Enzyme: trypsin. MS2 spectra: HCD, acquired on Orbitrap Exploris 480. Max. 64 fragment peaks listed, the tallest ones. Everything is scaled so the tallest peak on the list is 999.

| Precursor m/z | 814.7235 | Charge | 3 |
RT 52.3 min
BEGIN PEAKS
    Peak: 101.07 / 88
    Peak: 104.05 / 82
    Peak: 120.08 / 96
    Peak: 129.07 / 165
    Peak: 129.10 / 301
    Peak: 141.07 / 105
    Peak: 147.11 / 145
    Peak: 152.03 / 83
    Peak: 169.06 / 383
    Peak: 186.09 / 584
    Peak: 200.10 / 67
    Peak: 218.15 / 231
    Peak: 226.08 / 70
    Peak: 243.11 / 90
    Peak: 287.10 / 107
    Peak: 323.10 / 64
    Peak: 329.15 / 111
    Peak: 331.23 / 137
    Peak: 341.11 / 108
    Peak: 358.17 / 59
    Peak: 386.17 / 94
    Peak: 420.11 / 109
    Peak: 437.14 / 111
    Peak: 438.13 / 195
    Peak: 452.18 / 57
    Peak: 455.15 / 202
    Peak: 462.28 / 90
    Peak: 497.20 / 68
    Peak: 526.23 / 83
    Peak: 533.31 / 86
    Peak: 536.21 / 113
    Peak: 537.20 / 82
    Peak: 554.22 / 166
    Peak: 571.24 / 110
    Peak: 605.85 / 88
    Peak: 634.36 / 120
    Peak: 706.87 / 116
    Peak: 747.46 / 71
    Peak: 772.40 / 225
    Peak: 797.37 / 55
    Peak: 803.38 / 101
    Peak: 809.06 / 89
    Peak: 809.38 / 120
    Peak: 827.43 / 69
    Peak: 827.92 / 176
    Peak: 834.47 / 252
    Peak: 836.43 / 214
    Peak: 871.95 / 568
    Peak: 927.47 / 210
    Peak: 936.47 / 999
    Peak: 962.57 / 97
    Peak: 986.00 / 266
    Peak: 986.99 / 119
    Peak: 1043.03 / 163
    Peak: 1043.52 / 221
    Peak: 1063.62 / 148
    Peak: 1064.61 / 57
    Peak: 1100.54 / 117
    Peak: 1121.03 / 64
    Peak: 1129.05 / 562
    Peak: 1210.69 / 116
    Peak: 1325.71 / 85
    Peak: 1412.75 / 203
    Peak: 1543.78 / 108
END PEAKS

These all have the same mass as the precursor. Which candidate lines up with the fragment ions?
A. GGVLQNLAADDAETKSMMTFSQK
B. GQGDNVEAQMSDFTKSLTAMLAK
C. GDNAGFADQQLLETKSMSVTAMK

Pick B, GQGDNVEAQMSDFTKSLTAMLAK. In terms of matched b and y ions, the counts are 1 for A, 26 for B and 3 for C.

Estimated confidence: 99%
Fragment annotation: 147.11 = y1, 218.15 = y2, 331.23 = y3, 462.28 = y4, 533.31 = y5, 634.36 = y6, 834.47 = y8, 962.57 = y9, 1063.62 = y10, 1210.69 = y11, 605.85 = y11^2+, 1325.71 = y12, 1412.75 = y13, 706.87 = y13^2+, 1543.78 = y14, 772.40 = y14^2+, 836.43 = y15^2+, 871.95 = y16^2+, 936.47 = y17^2+, 986.00 = y18^2+, 1043.03 = y19^2+, 1100.54 = y20^2+, 1129.05 = y21^2+, 186.09 = b2, 243.11 = b3, 571.24 = b6, 129.10 = y1-H2O, 827.92 = y15-NH3^2+, 927.47 = y17-H2O^2+, 169.06 = b2-NH3, 226.08 = b3-NH3, 341.11 = b4-NH3, 455.15 = b5-NH3, 554.22 = b6-NH3, 200.10 = int(AQ), 287.10 = int(GDN), 329.15 = int(DNV), 386.17 = int(GDNV), 101.07 = Imm-Q, 104.05 = Imm-M, 120.08 = Imm-F